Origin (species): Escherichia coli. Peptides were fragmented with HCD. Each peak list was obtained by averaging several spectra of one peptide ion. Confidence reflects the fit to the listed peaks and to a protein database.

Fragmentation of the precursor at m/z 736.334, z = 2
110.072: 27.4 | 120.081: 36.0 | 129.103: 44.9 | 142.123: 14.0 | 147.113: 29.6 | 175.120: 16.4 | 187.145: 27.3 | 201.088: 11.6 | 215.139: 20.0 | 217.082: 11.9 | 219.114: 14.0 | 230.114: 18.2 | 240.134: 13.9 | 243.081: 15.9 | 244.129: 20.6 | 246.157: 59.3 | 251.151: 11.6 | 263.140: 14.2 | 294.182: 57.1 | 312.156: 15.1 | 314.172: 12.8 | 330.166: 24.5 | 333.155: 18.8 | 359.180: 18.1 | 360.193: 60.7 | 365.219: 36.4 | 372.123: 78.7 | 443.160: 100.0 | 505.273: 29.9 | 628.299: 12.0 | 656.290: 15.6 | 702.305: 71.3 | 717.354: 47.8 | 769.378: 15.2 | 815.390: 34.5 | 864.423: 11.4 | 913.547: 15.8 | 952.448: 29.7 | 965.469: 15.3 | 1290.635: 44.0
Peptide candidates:
#1 AFN[+0.9840]WHLPEDDAR - 99%
Modified residues: deamidation on N3
Chemical formula: C66H90N18O21
Theoretical neutral mass: 1470.6528 Da
Protein match: UPF0053 inner membrane protein YfjD (yfjD, P37908)
Taxon: Escherichia coli
Order taken from the database: A1-F2, N3-W4, P7-D10
Peaks accounted for:
110.072: 27.4 (immonium H) | 120.081: 36.0 (immonium F) | 129.103: 44.9 (none) | 142.123: 14.0 (none) | 147.113: 29.6 (none) | 175.120: 16.4 (y1) | 187.145: 27.3 (none) | 201.088: 11.6 (none) | 215.139: 20.0 (none) | 217.082: 11.9 (none) | 219.114: 14.0 (b2) | 230.114: 18.2 (none) | 240.134: 13.9 (none) | 243.081: 15.9 (none) | 244.129: 20.6 (none) | 246.157: 59.3 (y2) | 251.151: 11.6 (none) | 263.140: 14.2 (none) | 294.182: 57.1 (none) | 312.156: 15.1 (none) | 314.172: 12.8 (none) | 330.166: 24.5 (none) | 333.155: 18.8 (none) | 359.180: 18.1 (none) | 360.193: 60.7 (none) | 365.219: 36.4 (none) | 372.123: 78.7 (none) | 443.160: 100.0 (none) | 505.273: 29.9 (none) | 628.299: 12.0 (none) | 656.290: 15.6 (none) | 702.305: 71.3 (y6) | 717.354: 47.8 (none) | 769.378: 15.2 (none) | 815.390: 34.5 (y7) | 864.423: 11.4 (none) | 913.547: 15.8 (none) | 952.448: 29.7 (y8) | 965.469: 15.3 (none) | 1290.635: 44.0 (none)